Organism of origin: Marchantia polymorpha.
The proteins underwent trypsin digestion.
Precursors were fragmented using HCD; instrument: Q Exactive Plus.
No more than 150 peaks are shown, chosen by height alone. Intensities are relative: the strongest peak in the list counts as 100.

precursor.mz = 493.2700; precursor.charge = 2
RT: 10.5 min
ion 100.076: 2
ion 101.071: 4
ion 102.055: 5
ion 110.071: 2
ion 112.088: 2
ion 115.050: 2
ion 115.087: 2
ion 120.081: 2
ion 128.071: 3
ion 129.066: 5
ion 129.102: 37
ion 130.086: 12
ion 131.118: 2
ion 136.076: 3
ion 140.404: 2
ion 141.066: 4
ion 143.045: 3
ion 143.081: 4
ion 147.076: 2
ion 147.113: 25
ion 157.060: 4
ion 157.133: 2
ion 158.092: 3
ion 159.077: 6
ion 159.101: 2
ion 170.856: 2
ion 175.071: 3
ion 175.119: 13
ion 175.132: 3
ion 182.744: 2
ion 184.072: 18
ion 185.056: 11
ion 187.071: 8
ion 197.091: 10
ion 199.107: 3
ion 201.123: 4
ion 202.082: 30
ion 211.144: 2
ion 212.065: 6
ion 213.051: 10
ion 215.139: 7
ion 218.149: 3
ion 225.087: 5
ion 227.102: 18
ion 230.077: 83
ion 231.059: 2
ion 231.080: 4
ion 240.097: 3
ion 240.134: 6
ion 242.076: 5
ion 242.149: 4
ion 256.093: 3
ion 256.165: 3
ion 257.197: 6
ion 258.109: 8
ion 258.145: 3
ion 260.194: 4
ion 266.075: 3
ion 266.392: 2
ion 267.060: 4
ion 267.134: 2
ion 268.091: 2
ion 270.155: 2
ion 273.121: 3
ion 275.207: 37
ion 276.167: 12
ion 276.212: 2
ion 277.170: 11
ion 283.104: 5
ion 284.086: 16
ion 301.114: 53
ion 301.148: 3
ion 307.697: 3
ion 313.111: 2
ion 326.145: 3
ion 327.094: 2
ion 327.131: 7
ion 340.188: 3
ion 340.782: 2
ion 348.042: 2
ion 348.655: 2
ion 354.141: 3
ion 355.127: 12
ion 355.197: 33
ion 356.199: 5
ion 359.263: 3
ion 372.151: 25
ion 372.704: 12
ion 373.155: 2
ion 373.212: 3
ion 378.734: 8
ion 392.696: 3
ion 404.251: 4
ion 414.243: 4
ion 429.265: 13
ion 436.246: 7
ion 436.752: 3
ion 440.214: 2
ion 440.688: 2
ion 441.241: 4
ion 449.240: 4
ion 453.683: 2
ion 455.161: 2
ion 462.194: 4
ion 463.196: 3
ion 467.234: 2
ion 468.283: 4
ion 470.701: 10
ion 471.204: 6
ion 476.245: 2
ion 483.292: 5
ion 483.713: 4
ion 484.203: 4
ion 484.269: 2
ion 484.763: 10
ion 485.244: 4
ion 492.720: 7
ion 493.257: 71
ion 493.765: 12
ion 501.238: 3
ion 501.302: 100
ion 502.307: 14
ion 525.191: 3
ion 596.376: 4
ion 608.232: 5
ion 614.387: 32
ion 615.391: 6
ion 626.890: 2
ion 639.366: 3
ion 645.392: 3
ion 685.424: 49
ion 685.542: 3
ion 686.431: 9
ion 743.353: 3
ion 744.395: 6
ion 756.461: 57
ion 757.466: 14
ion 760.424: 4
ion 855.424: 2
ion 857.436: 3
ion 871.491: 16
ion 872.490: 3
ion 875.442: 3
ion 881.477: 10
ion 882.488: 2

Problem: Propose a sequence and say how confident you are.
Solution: {"NDAALPEKK": "firm, 99%"}

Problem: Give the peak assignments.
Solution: 102.06 -> imm(E), 115.09 -> int(AA-CO), 129.10 -> y1-H2O+, 130.09 -> y1-NH3+, 143.08 -> int(AA), 147.11 -> y1+, 159.08 -> int(DA-CO), 187.07 -> int(DA), 199.11 -> int(PE-CO), 202.08 -> a2+, 211.14 -> int(LP), 212.07 -> b2-H2O+, 213.05 -> b2-NH3+, 227.10 -> int(PE), 230.08 -> b2+, 231.08 -> b2+ isotope, 240.13 -> int(EK-H2O), 242.15 -> y4-H2O++, 256.17 -> int(AAL), 257.20 -> y2-H2O+, 258.11 -> int(DAA), 258.15 -> int(EK), 273.12 -> a3+, 275.21 -> y2+, 276.21 -> y2+ isotope, 283.10 -> b3-H2O+, 284.09 -> b3-NH3+, 301.11 -> b3+, 307.70 -> y5++, 340.19 -> int(LPE), 354.14 -> b4-H2O+, 355.13 -> b4-NH3+, 355.20 -> int(PEK), 356.20 -> int(PEK) isotope, 372.15 -> b4+, 373.16 -> b4+ isotope, 378.73 -> y7++, 404.25 -> y3+, 436.25 -> y8++, 436.75 -> y8++ isotope, 468.28 -> int(LPEK), 483.29 -> y4-H2O+, 484.27 -> p-H2O++, 501.30 -> y4+, 502.31 -> y4+ isotope, 596.38 -> y5-H2O+, 614.39 -> y5+, 615.39 -> y5+ isotope, 685.42 -> y6+, 686.43 -> y6+ isotope, 756.46 -> y7+, 757.47 -> y7+ isotope, 871.49 -> y8+, 872.49 -> y8+ isotope

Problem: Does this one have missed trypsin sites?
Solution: 1 in total, after K8.